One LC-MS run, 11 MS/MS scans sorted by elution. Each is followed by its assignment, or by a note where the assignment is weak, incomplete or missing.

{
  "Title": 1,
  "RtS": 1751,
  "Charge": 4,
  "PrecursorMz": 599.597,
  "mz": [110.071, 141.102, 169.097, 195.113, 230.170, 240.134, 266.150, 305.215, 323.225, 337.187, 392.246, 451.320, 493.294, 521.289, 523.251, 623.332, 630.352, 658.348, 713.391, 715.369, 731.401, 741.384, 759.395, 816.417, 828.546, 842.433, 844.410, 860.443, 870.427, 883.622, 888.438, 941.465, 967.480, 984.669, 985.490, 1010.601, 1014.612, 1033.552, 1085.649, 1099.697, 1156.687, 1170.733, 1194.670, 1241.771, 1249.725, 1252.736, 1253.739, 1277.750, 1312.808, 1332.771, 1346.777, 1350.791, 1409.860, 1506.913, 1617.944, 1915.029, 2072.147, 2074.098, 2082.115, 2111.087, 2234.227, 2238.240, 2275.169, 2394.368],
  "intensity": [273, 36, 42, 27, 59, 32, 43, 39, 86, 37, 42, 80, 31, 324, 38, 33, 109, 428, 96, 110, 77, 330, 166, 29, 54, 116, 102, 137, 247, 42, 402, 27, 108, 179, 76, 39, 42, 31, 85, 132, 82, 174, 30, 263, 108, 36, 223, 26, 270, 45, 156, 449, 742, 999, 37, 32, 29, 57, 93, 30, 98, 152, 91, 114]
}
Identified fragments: [(451.320, "y1"), (883.622, "y2"), (984.669, "y3"), (1099.697, "y4"), (1170.733, "y5"), (1241.771, "y6"), (1312.808, "y7"), (1409.860, "y8"), (1506.913, "y9"), (392.246, "b1"), (521.289, "b2"), (658.348, "b3"), (759.395, "b4"), (888.438, "b5"), (985.490, "b6"), (1617.944, "y10-H2O"), (741.384, "b4-H2O"), (870.427, "b5-H2O"), (967.480, "b6-H2O"), (493.294, "a2"), (630.352, "a3"), (731.401, "a4"), (860.443, "a5"), (141.102, "internal PA-CO"), (169.097, "internal PA"), (195.113, "internal PP"), (240.134, "internal PAA"), (266.150, "internal PPA"), (337.187, "internal PPAA"), (523.251, "internal PPAAAD"), (110.071, "imm H"), (305.215, "cleaved tag")]
Putative peptide: [+304.2071]-SEHTEPPAAADTK[+304.2071]K[+304.2071] isolated at M+1
Probability correct: 90%
Matched intensity: 68%
Protein's organism: Rattus norvegicus
Residues the ladder does not order: none

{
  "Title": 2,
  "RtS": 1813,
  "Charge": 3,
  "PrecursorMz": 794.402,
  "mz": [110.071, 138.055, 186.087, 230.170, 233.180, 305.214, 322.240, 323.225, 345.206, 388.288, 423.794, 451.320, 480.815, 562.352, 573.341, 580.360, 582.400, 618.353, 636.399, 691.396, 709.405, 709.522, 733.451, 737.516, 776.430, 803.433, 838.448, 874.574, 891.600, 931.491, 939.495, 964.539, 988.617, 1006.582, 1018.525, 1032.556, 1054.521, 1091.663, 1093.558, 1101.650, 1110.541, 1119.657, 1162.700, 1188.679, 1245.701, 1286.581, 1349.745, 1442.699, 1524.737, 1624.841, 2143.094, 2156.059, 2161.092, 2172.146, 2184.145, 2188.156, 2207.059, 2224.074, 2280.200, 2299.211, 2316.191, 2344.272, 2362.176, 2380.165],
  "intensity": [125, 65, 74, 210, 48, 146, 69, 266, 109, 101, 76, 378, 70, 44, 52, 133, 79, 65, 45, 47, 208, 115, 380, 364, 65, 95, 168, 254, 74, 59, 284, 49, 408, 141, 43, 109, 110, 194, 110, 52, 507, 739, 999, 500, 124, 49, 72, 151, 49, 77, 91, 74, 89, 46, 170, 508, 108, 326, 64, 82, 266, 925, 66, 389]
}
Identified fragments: [(451.320, "y1"), (580.360, "y2"), (709.405, "y3"), (838.448, "y4"), (939.495, "y5"), (1054.521, "y6"), (737.516, "b1"), (874.574, "b2"), (988.617, "b3"), (1119.657, "b4"), (1442.699, "b7"), (562.352, "y2-H2O"), (691.396, "y3-H2O"), (1101.650, "b4-H2O"), (709.522, "a1"), (1091.663, "a4"), (110.071, "imm H"), (305.214, "cleaved tag")]
Putative peptide: [+304.2071]-K[+304.2071]HNMC[+47.9847]GDTEEEK[+304.2071]
Probability correct: 85%
Matched intensity: 33%
Protein's organism: Rattus norvegicus
Residues the ladder does not order: C5-G6

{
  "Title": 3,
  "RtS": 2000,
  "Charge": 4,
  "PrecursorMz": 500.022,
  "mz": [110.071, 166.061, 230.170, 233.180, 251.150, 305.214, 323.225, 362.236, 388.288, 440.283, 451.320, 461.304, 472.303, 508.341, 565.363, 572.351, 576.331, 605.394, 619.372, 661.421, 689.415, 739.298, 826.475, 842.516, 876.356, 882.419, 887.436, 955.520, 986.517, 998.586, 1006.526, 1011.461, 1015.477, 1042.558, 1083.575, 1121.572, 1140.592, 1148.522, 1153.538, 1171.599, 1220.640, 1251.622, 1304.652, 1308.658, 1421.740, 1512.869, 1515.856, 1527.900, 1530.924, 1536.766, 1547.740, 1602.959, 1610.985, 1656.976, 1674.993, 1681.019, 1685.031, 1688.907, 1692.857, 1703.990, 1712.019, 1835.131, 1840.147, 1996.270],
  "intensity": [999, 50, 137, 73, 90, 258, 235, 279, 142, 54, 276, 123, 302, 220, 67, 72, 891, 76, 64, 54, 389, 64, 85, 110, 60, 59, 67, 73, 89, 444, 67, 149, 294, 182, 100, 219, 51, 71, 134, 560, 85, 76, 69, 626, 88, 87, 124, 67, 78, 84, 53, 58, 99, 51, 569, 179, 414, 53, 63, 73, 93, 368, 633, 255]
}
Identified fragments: none
Putative peptide: unknown

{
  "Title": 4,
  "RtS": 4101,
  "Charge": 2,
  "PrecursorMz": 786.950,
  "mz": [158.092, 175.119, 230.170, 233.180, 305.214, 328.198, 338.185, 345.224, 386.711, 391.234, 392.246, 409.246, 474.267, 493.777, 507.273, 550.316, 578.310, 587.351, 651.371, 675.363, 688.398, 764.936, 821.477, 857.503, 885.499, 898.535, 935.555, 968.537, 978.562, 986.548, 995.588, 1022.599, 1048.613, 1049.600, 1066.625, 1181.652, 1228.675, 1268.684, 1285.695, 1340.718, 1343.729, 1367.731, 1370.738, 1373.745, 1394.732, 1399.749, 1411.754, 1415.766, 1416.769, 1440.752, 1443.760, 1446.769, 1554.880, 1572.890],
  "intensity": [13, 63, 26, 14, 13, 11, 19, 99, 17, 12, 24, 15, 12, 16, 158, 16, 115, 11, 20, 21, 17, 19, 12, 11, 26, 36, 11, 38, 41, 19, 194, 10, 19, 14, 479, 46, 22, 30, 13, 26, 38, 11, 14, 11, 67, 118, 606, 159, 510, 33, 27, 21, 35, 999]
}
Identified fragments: [(175.119, "y1"), (345.224, "y3"), (474.267, "y4"), (587.351, "y5"), (688.398, "y6"), (898.535, "y8"), (995.588, "y9"), (1066.625, "y10"), (1181.652, "y11"), (392.246, "b1"), (507.273, "b2"), (578.310, "b3"), (675.363, "b4"), (885.499, "b6"), (986.548, "b7"), (1228.675, "b9"), (1285.695, "b10"), (158.092, "y1-NH3"), (328.198, "y3-NH3"), (978.562, "y9-NH3"), (1048.613, "y10-H2O"), (1049.600, "y10-NH3"), (968.537, "b7-H2O"), (550.316, "a3"), (857.503, "a6"), (1572.890, "parent"), (409.246, "internal PPLT"), (651.371, "internal PPLTLE"), (305.214, "cleaved tag")]
Putative peptide: [+304.2071]-SDAPPLTLEGIR
Probability correct: 99%
Matched intensity: 58%
Protein's organism: Rattus norvegicus
Residues the ladder does not order: P5-L6

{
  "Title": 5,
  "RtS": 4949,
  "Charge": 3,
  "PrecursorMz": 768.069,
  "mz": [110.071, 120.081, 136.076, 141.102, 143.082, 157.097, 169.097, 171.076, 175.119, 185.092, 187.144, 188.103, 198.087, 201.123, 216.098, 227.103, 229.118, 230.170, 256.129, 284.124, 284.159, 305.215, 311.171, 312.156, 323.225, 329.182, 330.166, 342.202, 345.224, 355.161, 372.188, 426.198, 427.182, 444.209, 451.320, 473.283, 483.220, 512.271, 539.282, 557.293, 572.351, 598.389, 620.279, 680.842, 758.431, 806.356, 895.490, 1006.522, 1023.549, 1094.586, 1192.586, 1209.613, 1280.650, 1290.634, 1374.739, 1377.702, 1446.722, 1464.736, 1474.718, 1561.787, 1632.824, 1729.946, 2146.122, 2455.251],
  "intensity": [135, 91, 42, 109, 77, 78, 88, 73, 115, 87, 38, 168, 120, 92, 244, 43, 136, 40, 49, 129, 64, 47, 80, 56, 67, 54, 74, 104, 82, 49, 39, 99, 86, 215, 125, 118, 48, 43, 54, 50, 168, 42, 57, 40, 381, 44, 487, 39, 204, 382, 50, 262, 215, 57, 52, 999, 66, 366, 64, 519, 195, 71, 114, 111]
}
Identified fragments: [(175.119, "y1"), (345.224, "y3"), (473.283, "y4"), (572.351, "y5"), (758.431, "y6"), (895.490, "y7"), (1023.549, "y8"), (1094.586, "y9"), (1209.613, "y10"), (1280.650, "y11"), (1377.702, "y12"), (1464.736, "y13"), (1561.787, "y14"), (1632.824, "y15"), (216.098, "b2"), (329.182, "b3"), (444.209, "b4"), (557.293, "b5"), (1006.522, "y8-NH3"), (1192.586, "y10-NH3"), (680.842, "y12-NH3++"), (1446.722, "y13-H2O"), (198.087, "b2-H2O"), (311.171, "b3-H2O"), (312.156, "b3-NH3"), (426.198, "b4-H2O"), (427.182, "b4-NH3"), (539.282, "b5-H2O"), (188.103, "a2"), (141.102, "internal AP-CO"), (157.097, "internal PS-CO"), (169.097, "internal AP"), (185.092, "internal PS"), (201.123, "internal LD-CO"), (229.118, "internal LD"), (256.129, "internal APS"), (284.124, "internal PAD"), (330.166, "internal TLD"), (342.202, "internal LDL"), (355.161, "internal PADA"), (483.220, "internal PADAQ"), (620.279, "internal PADAQH"), (110.071, "imm H")]
Putative peptide: NTLDLIAPSPADAQHWVQGLR
Probability correct: 99%
Matched intensity: 84%
Protein's organism: Rattus norvegicus
Residues the ladder does not order: N1-T2, G19-L20

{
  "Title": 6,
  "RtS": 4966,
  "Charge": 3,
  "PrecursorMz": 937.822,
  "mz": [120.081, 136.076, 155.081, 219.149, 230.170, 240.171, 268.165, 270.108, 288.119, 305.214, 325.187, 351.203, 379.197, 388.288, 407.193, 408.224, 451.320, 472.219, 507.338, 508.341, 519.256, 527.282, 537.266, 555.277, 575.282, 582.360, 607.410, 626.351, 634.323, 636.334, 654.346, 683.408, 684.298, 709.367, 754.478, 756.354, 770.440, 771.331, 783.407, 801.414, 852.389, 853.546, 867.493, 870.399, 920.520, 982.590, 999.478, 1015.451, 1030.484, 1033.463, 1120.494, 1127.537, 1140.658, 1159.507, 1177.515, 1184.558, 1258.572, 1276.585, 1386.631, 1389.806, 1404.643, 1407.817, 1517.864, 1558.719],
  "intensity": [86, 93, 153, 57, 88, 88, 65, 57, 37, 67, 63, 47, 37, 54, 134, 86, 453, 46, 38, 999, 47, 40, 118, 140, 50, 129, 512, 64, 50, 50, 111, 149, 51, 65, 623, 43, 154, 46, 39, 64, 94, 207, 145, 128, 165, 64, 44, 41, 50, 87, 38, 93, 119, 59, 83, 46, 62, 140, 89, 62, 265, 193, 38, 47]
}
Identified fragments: [(451.320, "y1"), (508.341, "y2"), (607.410, "y3"), (754.478, "y4"), (853.546, "y5"), (982.590, "y6"), (1140.658, "y8"), (1407.817, "y11"), (472.219, "b5"), (684.298, "b7"), (771.331, "b8"), (870.399, "b9"), (1033.463, "b10"), (1120.494, "b11"), (1177.515, "b12"), (1276.585, "b13"), (1404.643, "b14"), (1558.719, "b16"), (1389.806, "y11-H2O"), (1517.864, "y12-H2O"), (852.389, "b9-H2O"), (1015.451, "b10-H2O"), (1159.507, "b12-H2O"), (1258.572, "b13-H2O"), (1386.631, "b14-H2O"), (155.081, "internal GP"), (268.165, "internal PGI"), (270.108, "internal GTE-H2O"), (288.119, "internal GTE"), (325.187, "internal VQP"), (407.193, "internal PPPD"), (555.277, "internal PGIGTE"), (120.081, "imm F"), (136.076, "imm Y"), (305.214, "cleaved tag")]
Putative peptide: YGGPPPDSVYSGVQPGIGTEVFVGK[+304.2071]
Probability correct: 99%
Matched intensity: 71%
Residues the ladder does not order: Y1-P5, P6-D7, P15-G16, G18-T19

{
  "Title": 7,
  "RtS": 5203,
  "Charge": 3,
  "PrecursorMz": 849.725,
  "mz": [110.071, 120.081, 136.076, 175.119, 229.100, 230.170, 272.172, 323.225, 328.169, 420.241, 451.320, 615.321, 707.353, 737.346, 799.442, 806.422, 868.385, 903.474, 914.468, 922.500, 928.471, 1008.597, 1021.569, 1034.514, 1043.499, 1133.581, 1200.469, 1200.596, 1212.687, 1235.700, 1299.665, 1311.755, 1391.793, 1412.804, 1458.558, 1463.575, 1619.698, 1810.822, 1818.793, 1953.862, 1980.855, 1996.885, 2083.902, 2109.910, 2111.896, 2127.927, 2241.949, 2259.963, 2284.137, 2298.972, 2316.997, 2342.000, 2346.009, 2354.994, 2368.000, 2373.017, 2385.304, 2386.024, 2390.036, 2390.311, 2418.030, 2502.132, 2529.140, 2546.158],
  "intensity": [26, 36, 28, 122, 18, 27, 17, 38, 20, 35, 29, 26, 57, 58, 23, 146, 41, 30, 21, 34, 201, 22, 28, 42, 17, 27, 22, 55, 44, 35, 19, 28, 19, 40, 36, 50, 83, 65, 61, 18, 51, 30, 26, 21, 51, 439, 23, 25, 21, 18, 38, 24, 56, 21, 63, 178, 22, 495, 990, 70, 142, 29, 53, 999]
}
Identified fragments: [(175.119, "y1"), (928.471, "y7"), (1810.822, "y15"), (1996.885, "y17"), (2127.927, "y18"), (420.241, "b1"), (737.346, "b4"), (868.385, "b5"), (1619.698, "b12"), (1818.793, "b14"), (2259.963, "b17"), (2109.910, "y18-H2O"), (2241.949, "b17-H2O"), (120.081, "imm F"), (136.076, "imm Y")]
Putative peptide: [+304.2071]-DMGEMVTQGQTDAQYMFLR plus a sodium ion in place of a proton (+21.982 Da), site not determined
Probability correct: 40%

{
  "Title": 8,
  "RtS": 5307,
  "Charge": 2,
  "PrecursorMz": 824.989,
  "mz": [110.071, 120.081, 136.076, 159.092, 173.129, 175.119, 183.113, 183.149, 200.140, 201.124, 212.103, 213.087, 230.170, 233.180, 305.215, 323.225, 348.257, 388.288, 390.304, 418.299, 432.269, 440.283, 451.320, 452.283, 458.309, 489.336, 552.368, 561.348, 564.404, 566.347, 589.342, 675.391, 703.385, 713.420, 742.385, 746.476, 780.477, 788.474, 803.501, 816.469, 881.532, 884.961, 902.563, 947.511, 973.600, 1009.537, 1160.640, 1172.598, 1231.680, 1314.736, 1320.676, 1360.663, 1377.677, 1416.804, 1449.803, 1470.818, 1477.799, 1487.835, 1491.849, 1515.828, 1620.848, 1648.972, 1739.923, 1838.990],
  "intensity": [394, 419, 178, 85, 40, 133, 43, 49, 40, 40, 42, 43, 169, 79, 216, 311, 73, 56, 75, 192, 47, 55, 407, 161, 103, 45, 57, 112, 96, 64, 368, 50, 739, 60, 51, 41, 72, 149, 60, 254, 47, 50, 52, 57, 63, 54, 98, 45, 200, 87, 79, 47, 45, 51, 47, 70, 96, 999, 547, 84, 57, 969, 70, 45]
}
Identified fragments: [(175.119, "y1"), (458.309, "y4"), (1160.640, "y11"), (1231.680, "y12"), (418.299, "b1"), (489.336, "b2"), (746.476, "b5"), (803.501, "b6"), (902.563, "b7"), (973.600, "b8"), (390.304, "a1"), (816.469, "parent-NH3++"), (1648.972, "parent"), (159.092, "imm W"), (305.215, "cleaved tag")]
Putative peptide: [+304.2071]-IASGLGVAW[+31.9898]IIGR
Probability correct: 40%

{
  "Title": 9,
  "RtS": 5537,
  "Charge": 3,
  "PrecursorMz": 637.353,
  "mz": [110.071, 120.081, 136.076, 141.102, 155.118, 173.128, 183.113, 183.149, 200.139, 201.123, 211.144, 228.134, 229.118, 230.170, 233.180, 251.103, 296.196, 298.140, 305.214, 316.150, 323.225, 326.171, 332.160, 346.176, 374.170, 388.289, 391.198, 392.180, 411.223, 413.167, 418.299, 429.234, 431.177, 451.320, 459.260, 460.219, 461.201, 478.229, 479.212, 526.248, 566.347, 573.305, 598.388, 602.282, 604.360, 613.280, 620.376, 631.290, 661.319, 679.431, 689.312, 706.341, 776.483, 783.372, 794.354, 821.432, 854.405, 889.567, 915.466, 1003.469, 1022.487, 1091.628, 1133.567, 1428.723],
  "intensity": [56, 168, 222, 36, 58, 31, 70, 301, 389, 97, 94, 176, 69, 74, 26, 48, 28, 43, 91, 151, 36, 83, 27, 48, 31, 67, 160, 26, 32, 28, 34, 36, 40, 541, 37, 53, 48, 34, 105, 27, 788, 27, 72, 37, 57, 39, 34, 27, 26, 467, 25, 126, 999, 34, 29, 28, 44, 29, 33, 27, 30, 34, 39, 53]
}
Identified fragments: [(451.320, "y1"), (566.347, "y2"), (679.431, "y3"), (776.483, "y4"), (889.567, "y5"), (1091.628, "y7"), (228.134, "b2"), (391.198, "b3"), (478.229, "b4"), (706.341, "b6"), (374.170, "b3-NH3"), (460.219, "b4-H2O"), (461.201, "b4-NH3"), (573.305, "b5-H2O"), (689.312, "b6-NH3"), (1003.469, "b9-H2O"), (200.139, "a2"), (173.128, "internal SL-CO"), (183.113, "internal SL-H2O"), (183.149, "internal LP-CO"), (201.123, "internal SL"), (211.144, "internal LP"), (229.118, "internal LD"), (251.103, "internal YS"), (298.140, "internal SLD-H2O"), (316.150, "internal SLD"), (326.171, "internal DLP"), (429.234, "internal SLDL"), (431.177, "internal DLSD"), (479.212, "internal YSLD"), (136.076, "imm Y"), (305.214, "cleaved tag")]
Putative peptide: NLYSLDLSDLPLDK[+304.2071]
Probability correct: 99%
Matched intensity: 80%
Residues the ladder does not order: N1-L2, L5-D6, S8-D9

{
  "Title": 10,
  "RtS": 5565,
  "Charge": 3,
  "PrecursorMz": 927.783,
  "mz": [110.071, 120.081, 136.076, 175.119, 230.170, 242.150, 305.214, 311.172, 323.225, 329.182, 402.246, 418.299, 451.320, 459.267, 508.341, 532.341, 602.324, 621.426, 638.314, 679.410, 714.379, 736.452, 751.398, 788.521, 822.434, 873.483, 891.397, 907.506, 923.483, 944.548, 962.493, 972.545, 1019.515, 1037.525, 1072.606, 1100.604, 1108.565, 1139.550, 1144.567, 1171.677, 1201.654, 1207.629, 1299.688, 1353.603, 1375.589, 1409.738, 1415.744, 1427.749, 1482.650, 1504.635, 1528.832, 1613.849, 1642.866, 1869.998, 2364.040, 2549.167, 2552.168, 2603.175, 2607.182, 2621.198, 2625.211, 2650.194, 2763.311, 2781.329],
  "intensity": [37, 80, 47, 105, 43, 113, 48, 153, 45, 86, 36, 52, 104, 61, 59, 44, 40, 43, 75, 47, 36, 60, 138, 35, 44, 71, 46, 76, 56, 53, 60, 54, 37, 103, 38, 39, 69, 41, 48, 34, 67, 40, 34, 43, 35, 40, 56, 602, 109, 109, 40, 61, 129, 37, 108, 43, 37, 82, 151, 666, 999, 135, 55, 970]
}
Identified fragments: [(175.119, "y1"), (402.246, "y3"), (602.324, "y5"), (891.397, "y7"), (1353.603, "y11"), (1482.650, "y12"), (2364.040, "y19"), (418.299, "b1"), (679.410, "b3"), (1299.688, "b8"), (2781.329, "parent"), (120.081, "imm F"), (136.076, "imm Y"), (305.214, "cleaved tag")]
Putative peptide: [+304.2071]-IFNIQLEDEGLYEC[+57.0215]EAENIR with a sodium ion in place of a proton (+21.982 Da); the site is not settled
Probability correct: 40%

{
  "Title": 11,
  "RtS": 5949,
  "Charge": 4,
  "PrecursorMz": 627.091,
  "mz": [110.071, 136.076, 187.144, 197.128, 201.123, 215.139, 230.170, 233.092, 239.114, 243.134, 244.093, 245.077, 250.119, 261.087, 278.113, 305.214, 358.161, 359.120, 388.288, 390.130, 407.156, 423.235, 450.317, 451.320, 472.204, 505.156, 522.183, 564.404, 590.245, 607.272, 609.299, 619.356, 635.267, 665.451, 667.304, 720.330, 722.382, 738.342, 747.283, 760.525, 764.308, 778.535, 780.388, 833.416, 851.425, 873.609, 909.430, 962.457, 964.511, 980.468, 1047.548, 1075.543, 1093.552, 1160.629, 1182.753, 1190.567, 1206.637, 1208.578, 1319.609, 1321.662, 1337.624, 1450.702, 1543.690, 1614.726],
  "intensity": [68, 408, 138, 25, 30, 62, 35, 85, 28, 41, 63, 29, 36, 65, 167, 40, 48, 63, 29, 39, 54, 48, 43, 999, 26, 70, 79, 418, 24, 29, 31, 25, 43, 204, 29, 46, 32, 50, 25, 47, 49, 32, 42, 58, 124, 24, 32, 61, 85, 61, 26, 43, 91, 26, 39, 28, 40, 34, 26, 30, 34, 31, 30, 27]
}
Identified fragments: [(451.320, "y1"), (564.404, "y2"), (665.451, "y3"), (778.535, "y4"), (278.113, "b2"), (407.156, "b3"), (522.183, "b4"), (635.267, "b5"), (764.308, "b6"), (1543.690, "b13"), (1614.726, "b14"), (760.525, "y4-H2O"), (873.609, "y5-H2O"), (1182.753, "y8-H2O"), (261.087, "b2-NH3"), (390.130, "b3-NH3"), (505.156, "b4-NH3"), (747.283, "b6-NH3"), (250.119, "a2"), (607.272, "a5"), (187.144, "internal LT-CO"), (197.128, "internal LT-H2O"), (215.139, "internal LT"), (239.114, "internal HT"), (243.134, "internal LE"), (244.093, "internal NE"), (245.077, "internal ED"), (358.161, "internal EDL"), (359.120, "internal NED"), (423.235, "internal AIHT"), (472.204, "internal NEDL"), (110.071, "imm H"), (136.076, "imm Y"), (305.214, "cleaved tag")]
Putative peptide: YNEDLELEDAIHTAILTLK[+304.2071]
Probability correct: 99%
Matched intensity: 73%
Protein's organism: Rattus norvegicus
Residues the ladder does not order: Y1-N2, L7-T13

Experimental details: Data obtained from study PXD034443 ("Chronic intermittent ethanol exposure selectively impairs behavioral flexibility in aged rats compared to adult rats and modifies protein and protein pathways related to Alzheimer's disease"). The biological material was derived from Rattus norvegicus. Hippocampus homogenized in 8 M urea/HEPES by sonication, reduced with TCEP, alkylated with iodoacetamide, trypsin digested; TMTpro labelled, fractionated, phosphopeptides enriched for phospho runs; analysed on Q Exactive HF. Sample conditions: material: hippocampus; time: young adult (8 weeks old at start); tmt mix: ethanol gavage and water gavage rats; fraction: 21. The proteins underwent trypsin digestion. Instrument = Q Exactive HF.